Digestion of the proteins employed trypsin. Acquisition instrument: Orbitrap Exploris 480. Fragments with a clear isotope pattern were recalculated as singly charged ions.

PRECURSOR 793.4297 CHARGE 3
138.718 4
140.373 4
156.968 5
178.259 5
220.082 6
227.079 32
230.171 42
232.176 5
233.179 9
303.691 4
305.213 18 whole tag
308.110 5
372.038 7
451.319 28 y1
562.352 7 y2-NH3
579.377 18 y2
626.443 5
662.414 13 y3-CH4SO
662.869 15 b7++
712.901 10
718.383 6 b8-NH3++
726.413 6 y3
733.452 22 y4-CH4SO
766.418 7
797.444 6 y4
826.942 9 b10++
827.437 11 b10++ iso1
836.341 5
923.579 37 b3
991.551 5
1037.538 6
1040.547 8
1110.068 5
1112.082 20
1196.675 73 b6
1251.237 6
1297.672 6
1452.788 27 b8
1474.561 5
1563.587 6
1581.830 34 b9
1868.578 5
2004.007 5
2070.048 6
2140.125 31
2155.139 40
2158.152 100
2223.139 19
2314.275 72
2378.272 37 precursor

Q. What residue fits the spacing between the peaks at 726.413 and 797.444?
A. Delta = 71.031; match: alanine (A) (residue mass 71.037).

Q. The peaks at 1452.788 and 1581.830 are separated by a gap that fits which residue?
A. The spacing of 129.042 matches glutamate (E), whose residue mass is 129.043.

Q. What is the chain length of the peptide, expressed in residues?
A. Peptide length = 13 residues.

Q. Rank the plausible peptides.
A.
- (tmtpro)-AK(tmtpro)DSADQQEAM(ox)QK(tmtpro)	0.99

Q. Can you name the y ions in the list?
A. y1, y2, y3 and y4.

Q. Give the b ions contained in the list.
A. b3, b6, b7, b8, b9 and b10.

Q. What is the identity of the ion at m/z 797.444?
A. The annotation at m/z 797.444 is y4, which stands for the last 4 residues (AMQK), charge 1+.